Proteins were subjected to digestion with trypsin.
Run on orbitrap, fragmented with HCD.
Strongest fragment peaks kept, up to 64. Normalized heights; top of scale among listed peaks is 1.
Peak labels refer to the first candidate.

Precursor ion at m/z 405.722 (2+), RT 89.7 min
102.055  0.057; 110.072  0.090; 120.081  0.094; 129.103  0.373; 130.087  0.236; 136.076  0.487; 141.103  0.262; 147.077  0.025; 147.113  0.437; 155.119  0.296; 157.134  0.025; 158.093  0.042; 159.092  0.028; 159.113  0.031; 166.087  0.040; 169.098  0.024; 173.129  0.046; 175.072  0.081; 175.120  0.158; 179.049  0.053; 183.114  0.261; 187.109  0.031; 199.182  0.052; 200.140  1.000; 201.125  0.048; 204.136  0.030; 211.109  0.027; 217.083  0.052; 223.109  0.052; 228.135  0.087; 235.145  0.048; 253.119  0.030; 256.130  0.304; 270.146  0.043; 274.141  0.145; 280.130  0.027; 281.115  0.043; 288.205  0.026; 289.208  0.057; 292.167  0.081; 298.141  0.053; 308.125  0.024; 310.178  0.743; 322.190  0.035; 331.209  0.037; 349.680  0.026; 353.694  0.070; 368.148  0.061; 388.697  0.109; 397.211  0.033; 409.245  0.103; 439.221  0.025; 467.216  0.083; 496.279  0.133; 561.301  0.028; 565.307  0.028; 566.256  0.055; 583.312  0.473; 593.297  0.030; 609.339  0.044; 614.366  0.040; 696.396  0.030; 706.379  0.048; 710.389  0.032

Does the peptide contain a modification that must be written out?
No, nothing to report.

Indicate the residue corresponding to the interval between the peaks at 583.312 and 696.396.
The separation is 113.084, consistent with leucine or isoleucine (L/I) at residue mass 113.084.

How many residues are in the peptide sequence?
The peptide is 7 residues long.

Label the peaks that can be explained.
y_1 (147.113), y_2 (310.178), y_3 (409.245), y_4 (496.279), y_5 (583.312), y_6 (696.396), b_2 (228.135), y_1-H2O (129.103), y_1-NH3 (130.087), y_2-H2O (292.167), b_2-NH3 (211.109), b_3-NH3 (298.141), a_2 (200.140), prec-NH3++ (397.211), internal-SS-CO (147.077), internal-SV-CO (159.113), internal-SV-H2O (169.098), internal-IS-CO (173.129), internal-SS (175.072), internal-IS-H2O (183.114), internal-SV (187.109), internal-IS (201.125), internal-SSV-H2O (256.130), internal-SSV (274.141), imm(Y) (136.076)

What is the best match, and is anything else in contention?
NISSVYK (confidence 0.99)

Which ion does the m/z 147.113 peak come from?
m/z 147.113 represents y_1, namely the last residue (K), charge 1+.

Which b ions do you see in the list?
b2.

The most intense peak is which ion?
It is a_2 at m/z 200.140: the first 2 residues (NI), charge 1+, minus CO.